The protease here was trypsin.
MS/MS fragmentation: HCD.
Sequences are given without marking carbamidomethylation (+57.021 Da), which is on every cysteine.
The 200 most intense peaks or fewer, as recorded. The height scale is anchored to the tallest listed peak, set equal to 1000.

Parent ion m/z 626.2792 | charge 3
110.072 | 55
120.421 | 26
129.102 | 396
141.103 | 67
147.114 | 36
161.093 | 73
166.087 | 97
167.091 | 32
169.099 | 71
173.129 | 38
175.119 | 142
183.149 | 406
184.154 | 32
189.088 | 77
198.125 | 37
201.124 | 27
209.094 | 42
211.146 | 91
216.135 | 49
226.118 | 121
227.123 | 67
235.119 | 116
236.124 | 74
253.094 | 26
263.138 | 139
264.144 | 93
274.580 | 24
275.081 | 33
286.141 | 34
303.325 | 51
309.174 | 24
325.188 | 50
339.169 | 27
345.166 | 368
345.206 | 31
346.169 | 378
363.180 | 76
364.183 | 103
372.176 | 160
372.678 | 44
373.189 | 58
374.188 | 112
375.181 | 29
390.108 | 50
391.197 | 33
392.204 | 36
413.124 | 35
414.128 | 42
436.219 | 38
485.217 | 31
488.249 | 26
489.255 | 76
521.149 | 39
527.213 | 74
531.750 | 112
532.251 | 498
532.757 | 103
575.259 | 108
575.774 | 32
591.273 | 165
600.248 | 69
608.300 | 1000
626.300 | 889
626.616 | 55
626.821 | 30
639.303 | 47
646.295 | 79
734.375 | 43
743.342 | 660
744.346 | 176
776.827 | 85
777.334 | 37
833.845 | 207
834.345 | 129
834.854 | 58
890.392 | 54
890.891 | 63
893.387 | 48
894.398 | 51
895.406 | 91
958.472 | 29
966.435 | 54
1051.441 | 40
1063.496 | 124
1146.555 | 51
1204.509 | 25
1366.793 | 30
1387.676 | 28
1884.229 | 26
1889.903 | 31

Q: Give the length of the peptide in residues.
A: Residue count: 17.

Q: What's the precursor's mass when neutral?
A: 1875.816 Da = 3 × (m/z − 1.00728).

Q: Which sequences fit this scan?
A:
#1 PINCDMSTSKPAGNNDR [confident]

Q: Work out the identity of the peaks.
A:
175.119	y1
575.259	y5
646.295	y6
743.342	y7
372.176	y7++
436.219	y8++
958.472	y9
1146.555	y11
639.303	y12++
776.827	y14++
833.845	y15++
890.392	y16++
211.146	b2
325.188	b3
485.217	b4
600.248	b5
183.149	a2
226.118	int(PAG)
390.108	int(NCD)
521.149	int(NCDM)
184.154	a2 13C
372.678	y7++ 13C
744.346	y7 13C
777.334	y14++ 13C
834.345	y15++ 13C
834.854	y15++ 13C2
890.891	y16++ 13C

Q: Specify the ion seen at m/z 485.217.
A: m/z: 485.217 | Ion: b4 | Description: the first 4 residues (PINC), charge 1+

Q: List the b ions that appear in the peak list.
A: b2, b3, b4 and b5.

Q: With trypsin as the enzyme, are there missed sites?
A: Missed cleavages: none.

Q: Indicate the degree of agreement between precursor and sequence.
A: Referenced to the computed m/z of 626.2807, the error is -2.4 ppm.